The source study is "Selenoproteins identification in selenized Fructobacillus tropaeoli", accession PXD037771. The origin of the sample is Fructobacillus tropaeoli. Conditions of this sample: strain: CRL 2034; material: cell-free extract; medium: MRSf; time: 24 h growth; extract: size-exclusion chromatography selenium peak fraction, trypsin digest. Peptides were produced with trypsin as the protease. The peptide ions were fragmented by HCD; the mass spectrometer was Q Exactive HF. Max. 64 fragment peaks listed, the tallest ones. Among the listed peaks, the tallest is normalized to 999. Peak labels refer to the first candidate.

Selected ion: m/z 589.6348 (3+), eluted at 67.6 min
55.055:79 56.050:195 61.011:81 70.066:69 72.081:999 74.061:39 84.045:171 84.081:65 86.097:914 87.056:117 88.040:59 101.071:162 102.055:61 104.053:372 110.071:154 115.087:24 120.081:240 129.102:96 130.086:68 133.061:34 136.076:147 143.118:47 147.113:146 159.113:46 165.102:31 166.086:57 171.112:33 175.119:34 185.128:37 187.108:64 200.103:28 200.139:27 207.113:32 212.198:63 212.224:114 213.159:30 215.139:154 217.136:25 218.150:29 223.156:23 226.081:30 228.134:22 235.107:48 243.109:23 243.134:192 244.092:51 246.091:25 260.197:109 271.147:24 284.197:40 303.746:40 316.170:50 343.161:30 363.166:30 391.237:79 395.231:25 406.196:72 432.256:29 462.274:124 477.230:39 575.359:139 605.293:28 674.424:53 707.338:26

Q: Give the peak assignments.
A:
| m/z | ion |
|---|---|
| 147.11 | y1 |
| 74.06 | y1 2+ |
| 260.20 | y2 |
| 391.24 | y3 |
| 462.27 | y4 |
| 575.36 | y5 |
| 674.42 | y6 |
| 243.13 | b2 |
| 406.20 | b3 |
| 477.23 | b4 |
| 605.29 | b5 |
| 129.10 | y1-H2O |
| 130.09 | y1-NH3 |
| 215.14 | a2 |
| 185.13 | int LA |
| 200.10 | int AQ |
| 200.14 | int QV-CO |
| 207.11 | int YA-CO |
| 213.16 | int VL |
| 228.13 | int QV |
| 235.11 | int YA |
| 243.11 | int QN |
| 244.09 | int DQ |
| 246.09 | int NM |
| 284.20 | int VLA |
| 316.17 | int LAM |
| 343.16 | int DQV |
| 363.17 | int YAQ |
| 72.08 | imm(V) |
| 84.05 | imm(E-H2O) |
| 84.08 | imm(K-NH3) |
| 86.10 | imm(L/I) |
| 87.06 | imm(N) |
| 88.04 | imm(D) |
| 101.07 | imm(Q) |
| 102.06 | imm(E) |
| 104.05 | imm(M) |
| 136.08 | imm(Y) |

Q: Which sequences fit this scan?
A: {"LEYAQNMDQVLAMLK": "high"}

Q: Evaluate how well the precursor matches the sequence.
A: theoretical_mz=589.6320; error=+4.7 ppm.